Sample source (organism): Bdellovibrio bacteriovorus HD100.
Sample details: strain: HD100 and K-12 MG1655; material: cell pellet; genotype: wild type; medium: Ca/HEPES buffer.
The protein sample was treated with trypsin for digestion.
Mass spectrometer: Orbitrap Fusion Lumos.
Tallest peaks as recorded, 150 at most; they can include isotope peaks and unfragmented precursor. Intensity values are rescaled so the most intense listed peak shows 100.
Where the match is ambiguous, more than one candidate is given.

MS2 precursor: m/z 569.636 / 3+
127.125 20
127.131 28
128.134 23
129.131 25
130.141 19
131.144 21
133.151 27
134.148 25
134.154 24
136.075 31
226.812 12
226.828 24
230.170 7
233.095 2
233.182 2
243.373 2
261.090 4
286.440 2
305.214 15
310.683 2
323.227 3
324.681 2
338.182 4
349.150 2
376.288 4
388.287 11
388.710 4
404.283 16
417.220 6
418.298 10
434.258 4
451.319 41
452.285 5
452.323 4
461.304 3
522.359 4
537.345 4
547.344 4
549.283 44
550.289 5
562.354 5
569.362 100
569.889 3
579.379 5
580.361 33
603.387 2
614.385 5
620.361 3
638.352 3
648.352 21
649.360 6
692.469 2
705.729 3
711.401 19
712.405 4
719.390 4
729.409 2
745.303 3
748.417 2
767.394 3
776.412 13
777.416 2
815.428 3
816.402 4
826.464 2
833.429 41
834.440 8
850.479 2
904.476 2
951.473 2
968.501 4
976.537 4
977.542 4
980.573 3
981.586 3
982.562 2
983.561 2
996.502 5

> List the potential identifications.
(+304.21)-EDVQGYMEK(+304.21) [99%]

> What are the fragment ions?
127.125: reporter | 127.131: reporter | 128.134: reporter | 129.131: reporter | 130.141: reporter | 131.144: reporter | 133.151: reporter | 134.148: reporter | 134.154: reporter | 136.075: Y immonium | 233.095: int. ME-CO | 261.090: int. ME | 305.214: whole tag | 349.150: int. QGY | 434.258: b1+ | 451.319: y1+ | 452.323: y1+ 13C | 549.283: b2+ | 550.289: b2+ 13C | 562.354: y2-H2O+ | 580.361: y2+ | 620.361: a3+ | 648.352: b3+ | 649.360: b3+ 13C | 711.401: y3+ | 712.405: y3+ 13C | 748.417: a4+ | 776.412: b4+ | 777.416: b4+ 13C | 815.428: b5-H2O+ | 816.402: b5-NH3+ | 833.429: b5+ | 834.440: b5+ 13C | 968.501: a6+ | 996.502: b6+

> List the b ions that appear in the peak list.
b1, b2, b3, b4, b5 and b6.

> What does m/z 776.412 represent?
Identity of m/z 776.412: b4+ - the first 4 residues (EDVQ), charge 1+.